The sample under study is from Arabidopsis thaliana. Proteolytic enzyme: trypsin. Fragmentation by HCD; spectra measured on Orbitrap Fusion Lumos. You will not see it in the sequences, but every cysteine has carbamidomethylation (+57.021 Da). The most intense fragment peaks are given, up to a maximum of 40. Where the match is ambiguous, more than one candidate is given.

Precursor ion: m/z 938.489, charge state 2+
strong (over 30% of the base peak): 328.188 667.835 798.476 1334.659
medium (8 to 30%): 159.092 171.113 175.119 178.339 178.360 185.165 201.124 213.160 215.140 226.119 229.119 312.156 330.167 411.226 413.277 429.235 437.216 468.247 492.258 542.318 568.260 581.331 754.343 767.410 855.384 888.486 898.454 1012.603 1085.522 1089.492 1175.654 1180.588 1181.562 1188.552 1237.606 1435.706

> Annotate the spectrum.
immonium W at 159.09, internal AV at 171.11, a2 at 185.17, internal ID-CO at 201.12, b2 at 213.16, internal IT at 215.14, internal ID at 229.12, internal DIT-H2O at 312.16, b3 at 328.19, internal DIT at 330.17, internal PGPNA at 437.22, b5 at 542.32, internal PGPNAM at 568.26, y5 at 581.33, y12 2+ at 667.84, y6 at 767.41, y7 at 898.45, y10 at 1180.59, y11 at 1237.61, y12 at 1334.66, y13 at 1435.71

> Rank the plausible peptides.
VIDITPGPNAMWTYAVK
Assignment confidence: confident, 99%